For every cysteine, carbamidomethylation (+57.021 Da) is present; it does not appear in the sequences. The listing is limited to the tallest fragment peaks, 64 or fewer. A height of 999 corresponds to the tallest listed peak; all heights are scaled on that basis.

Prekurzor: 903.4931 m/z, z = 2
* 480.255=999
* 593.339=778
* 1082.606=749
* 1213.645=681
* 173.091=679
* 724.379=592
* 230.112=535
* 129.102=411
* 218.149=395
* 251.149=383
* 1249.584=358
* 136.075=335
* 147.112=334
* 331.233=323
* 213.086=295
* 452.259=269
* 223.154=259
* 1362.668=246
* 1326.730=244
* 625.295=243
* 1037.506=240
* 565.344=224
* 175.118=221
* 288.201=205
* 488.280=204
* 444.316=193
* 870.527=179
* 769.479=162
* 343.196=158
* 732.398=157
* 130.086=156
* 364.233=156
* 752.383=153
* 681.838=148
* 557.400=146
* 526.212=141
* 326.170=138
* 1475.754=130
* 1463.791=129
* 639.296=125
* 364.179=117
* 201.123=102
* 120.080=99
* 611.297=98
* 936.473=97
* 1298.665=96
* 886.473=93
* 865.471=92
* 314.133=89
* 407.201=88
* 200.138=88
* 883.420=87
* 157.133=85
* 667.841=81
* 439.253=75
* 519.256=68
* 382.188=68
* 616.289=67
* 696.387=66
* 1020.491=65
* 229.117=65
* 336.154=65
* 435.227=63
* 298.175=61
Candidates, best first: {"TQIHIMPDTPDIILAK": 0.99}
Modified residues: none
Precursor error: -2.2 ppm
Intensity explained: 79%
Bond coverage: 12 of 15
Species: Mus musculus
Ion assignments: {"129.102": "y1-H2O", "130.086": "y1-NH3", "147.112": "y1", "200.138": "y2-H2O", "201.123": "y2-NH3", "213.086": "b2-NH3", "218.149": "y2", "223.154": "int(IH-CO)", "229.117": "int(DI)", "230.112": "b2", "251.149": "int(IH)", "314.133": "int(PDT)", "326.170": "b3-NH3", "331.233": "y3", "343.196": "b3", "364.233": "int(IHI)", "382.188": "int(HIM)", "439.253": "int(PDII)", "444.316": "y4", "452.259": "a4", "480.255": "b4", "519.256": "b9^2", "526.212": "int(PDTPD)", "557.400": "y5", "565.344": "a5", "593.339": "b5", "616.289": "b11-H2O^2", "625.295": "b11^2", "639.296": "int(PDTPDI)", "681.838": "b12^2", "696.387": "a6", "724.379": "b6", "732.398": "y13^2", "769.479": "y7", "870.527": "y8", "1037.506": "b9", "1082.606": "y10", "1213.645": "y11", "1249.584": "b11", "1326.730": "y12", "1362.668": "b12", "1463.791": "y13", "1475.754": "b13"}

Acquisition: Sampled organism(s): Mus musculus. Sample details: strain: C57BL/6J; material: quadriceps muscle; extract: multiplexed kinase inhibitor bead enrichment. The protein sample was treated with trypsin for digestion. These are HCD spectra acquired on Q Exactive HF.